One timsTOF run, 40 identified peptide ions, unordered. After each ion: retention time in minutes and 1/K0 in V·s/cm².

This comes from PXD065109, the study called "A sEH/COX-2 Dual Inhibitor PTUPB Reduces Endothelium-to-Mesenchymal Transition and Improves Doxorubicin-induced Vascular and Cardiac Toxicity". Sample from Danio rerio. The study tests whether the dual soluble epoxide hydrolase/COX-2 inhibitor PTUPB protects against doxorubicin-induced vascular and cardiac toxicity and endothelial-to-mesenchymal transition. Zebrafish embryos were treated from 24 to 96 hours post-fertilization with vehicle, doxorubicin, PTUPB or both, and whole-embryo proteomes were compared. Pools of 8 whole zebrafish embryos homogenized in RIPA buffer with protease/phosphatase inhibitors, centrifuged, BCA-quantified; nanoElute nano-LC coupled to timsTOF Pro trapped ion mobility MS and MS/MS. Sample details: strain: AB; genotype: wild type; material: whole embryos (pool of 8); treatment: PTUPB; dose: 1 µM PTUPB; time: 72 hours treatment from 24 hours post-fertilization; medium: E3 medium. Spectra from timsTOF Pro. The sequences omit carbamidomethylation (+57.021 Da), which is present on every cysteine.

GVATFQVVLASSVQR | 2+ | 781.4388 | 67.3 min | 1.015
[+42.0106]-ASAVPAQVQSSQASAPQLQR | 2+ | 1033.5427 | 36.7 min | 1.216
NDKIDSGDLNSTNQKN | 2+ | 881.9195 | 20.9 min | 1.025
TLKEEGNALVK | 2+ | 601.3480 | 24.4 min | 0.901
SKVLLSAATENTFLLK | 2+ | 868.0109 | 68.1 min | 1.082
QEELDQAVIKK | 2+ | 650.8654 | 26.3 min | 0.926
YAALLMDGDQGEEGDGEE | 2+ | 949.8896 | 42.8 min | 1.046
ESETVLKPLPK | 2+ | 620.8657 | 28.6 min | 0.928
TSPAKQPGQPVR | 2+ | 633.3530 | 18.2 min | 0.877
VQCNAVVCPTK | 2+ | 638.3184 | 23.4 min | 0.923
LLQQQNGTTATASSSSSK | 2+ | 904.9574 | 21.2 min | 1.051
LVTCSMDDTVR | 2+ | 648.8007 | 46.6 min | 0.919
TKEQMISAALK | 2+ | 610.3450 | 28.8 min | 0.879
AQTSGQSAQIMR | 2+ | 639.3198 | 22.3 min | 0.907
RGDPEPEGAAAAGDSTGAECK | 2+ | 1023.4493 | 21.0 min | 1.088
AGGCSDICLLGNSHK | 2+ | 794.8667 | 30.3 min | 1.034
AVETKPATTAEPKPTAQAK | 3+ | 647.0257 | 20.5 min | 0.906
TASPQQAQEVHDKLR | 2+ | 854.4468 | 22.3 min | 1.047
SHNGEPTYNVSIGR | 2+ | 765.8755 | 27.8 min | 0.957
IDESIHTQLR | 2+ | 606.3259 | 26.3 min | 0.904
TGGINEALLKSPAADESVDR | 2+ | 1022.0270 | 63.5 min | 1.181
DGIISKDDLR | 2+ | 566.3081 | 29.5 min | 0.877
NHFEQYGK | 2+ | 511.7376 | 19.3 min | 0.819
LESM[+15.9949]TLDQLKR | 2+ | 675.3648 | 28.0 min | 0.952
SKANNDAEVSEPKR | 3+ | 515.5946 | 17.2 min | 0.801
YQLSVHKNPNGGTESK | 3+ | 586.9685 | 21.3 min | 0.786
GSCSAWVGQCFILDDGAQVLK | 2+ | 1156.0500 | 67.1 min | 1.235
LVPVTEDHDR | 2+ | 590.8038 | 22.5 min | 0.884
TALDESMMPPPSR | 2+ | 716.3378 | 51.5 min | 0.945
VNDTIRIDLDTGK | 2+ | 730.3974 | 64.1 min | 0.989
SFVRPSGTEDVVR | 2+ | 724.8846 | 64.5 min | 0.969
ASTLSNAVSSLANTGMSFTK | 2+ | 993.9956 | 66.4 min | 1.191
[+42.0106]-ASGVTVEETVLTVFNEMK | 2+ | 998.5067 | 68.0 min | 1.253
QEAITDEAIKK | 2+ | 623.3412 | 23.7 min | 0.918
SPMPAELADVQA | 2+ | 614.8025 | 44.6 min | 0.882
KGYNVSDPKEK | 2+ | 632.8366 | 18.0 min | 0.892
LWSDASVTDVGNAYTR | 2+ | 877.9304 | 56.6 min | 1.068
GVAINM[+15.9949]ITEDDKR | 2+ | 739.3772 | 27.9 min | 1.002
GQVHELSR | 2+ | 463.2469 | 17.6 min | 0.781
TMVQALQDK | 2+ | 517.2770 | 27.7 min | 0.831